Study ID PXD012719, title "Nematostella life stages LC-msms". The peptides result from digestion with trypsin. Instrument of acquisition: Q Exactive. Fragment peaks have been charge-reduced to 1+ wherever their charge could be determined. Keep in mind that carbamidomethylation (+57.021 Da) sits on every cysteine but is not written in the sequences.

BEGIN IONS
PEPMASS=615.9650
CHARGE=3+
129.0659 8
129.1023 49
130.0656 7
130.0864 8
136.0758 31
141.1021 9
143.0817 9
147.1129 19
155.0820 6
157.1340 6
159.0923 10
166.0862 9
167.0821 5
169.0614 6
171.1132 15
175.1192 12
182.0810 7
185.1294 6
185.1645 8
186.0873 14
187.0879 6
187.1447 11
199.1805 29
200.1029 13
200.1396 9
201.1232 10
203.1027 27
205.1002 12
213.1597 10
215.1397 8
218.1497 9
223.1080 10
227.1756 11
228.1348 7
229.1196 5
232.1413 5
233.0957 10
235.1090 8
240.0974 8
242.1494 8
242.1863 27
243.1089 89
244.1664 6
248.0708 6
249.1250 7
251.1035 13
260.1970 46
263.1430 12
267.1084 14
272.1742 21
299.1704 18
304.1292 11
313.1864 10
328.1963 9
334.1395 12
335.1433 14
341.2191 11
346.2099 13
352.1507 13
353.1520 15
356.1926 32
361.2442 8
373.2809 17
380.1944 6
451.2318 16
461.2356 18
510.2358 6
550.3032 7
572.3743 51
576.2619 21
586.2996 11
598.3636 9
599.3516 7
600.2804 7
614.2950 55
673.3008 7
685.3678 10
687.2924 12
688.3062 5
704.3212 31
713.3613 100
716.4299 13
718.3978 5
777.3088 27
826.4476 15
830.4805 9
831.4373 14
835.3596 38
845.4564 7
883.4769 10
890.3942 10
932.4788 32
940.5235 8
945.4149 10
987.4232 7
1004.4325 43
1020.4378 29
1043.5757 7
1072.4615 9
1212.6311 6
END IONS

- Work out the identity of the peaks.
  147.1129 -> y1 | 218.1497 -> y2 | 346.2099 -> y4 | 461.2356 -> y5 | 576.2619 -> y6 | 704.3212 -> y7 | 835.3596 -> y8 | 1020.4378 -> y10 | 267.1084 -> b2 | 380.1944 -> b3 | 451.2318 -> b4 | 614.2950 -> b5 | 713.3613 -> b6 | 826.4476 -> b7 | 883.4769 -> b8 | 129.1023 -> y1-H2O | 130.0864 -> y1-NH3 | 200.1396 -> y2-H2O | 201.1232 -> y2-NH3 | 328.1963 -> y4-H2O | 687.2924 -> y7-NH3 | 945.4149 -> y9-H2O | 586.2996 -> a5 | 685.3678 -> a6 | 200.1029 -> internal-GAA | 299.1704 -> internal-LGQ | 136.0758 -> imm. Y

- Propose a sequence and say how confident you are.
  * HEIAYVLGQMQDDGAAK (99%)